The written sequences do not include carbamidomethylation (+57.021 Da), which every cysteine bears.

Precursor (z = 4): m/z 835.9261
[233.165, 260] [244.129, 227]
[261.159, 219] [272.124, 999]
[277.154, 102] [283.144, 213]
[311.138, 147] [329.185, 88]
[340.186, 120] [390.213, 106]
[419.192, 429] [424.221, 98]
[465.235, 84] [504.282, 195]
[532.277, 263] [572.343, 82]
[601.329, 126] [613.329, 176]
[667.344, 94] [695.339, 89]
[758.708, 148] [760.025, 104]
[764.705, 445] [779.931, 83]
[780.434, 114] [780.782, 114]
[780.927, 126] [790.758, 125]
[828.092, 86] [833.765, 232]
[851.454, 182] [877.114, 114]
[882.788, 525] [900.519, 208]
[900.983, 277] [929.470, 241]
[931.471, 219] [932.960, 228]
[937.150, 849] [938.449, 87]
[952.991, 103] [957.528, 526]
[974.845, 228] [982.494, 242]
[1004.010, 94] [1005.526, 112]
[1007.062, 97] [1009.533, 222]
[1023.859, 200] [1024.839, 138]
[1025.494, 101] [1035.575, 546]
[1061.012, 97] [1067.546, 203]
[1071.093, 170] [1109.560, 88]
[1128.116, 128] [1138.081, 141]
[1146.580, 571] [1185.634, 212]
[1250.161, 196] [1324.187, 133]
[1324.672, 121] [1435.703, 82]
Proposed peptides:
#1 DGVFLYFEDNAGVIVNNKGEMKGSAITGPVAK (confident, 99%)
Intensity explained: 62%
Bonds covered: 16 of 31
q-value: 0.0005
Protein match: Large ribosomal subunit protein uL14 (RPL23, P62829)
Residues: 92-123
Taxon: Homo sapiens
Fragment annotation:
[233.165, 260](int FL-CO) [244.129, 227](a3)
[261.159, 219](int FL) [272.124, 999](b3)
[277.154, 102](int LY) [283.144, 213](int YF-CO)
[311.138, 147](int YF) [329.185, 88](int GSAI)
[340.186, 120](unassigned) [390.213, 106](unassigned)
[419.192, 429](b4) [424.221, 98](int FLY)
[465.235, 84](unassigned) [504.282, 195](a5)
[532.277, 263](b5) [572.343, 82](y6)
[601.329, 126](unassigned) [613.329, 176](unassigned)
[667.344, 94](a6) [695.339, 89](b6)
[758.708, 148](unassigned) [760.025, 104](unassigned)
[764.705, 445](unassigned) [779.931, 83](unassigned)
[780.434, 114](unassigned) [780.782, 114](unassigned)
[780.927, 126](unassigned) [790.758, 125](y24 3+)
[828.092, 86](unassigned) [833.765, 232](y25 3+)
[851.454, 182](y17 2+) [877.114, 114](unassigned)
[882.788, 525](y26 3+) [900.519, 208](y10)
[900.983, 277](y18 2+) [929.470, 241](unassigned)
[931.471, 219](unassigned) [932.960, 228](unassigned)
[937.150, 849](y27 3+) [938.449, 87](unassigned)
[952.991, 103](unassigned) [957.528, 526](y19 2+)
[974.845, 228](y28 3+) [982.494, 242](unassigned)
[1004.010, 94](unassigned) [1005.526, 112](unassigned)
[1007.062, 97](y20 2+) [1009.533, 222](unassigned)
[1023.859, 200](y29 3+) [1024.839, 138](unassigned)
[1025.494, 101](unassigned) [1035.575, 546](y21 2+)
[1061.012, 97](unassigned) [1067.546, 203](unassigned)
[1071.093, 170](y22 2+) [1109.560, 88](unassigned)
[1128.116, 128](y23 2+) [1138.081, 141](unassigned)
[1146.580, 571](unassigned) [1185.634, 212](y24 2+)
[1250.161, 196](y25 2+) [1324.187, 133](unassigned)
[1324.672, 121](unassigned) [1435.703, 82](b27 2+)

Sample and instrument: The sample under study is from Homo sapiens. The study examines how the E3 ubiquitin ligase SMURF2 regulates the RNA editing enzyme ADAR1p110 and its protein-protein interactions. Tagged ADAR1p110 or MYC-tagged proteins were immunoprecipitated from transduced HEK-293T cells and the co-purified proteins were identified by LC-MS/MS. Protein digestion was performed with trypsin. The instrument was Q Exactive, and the fragmentation method was HCD.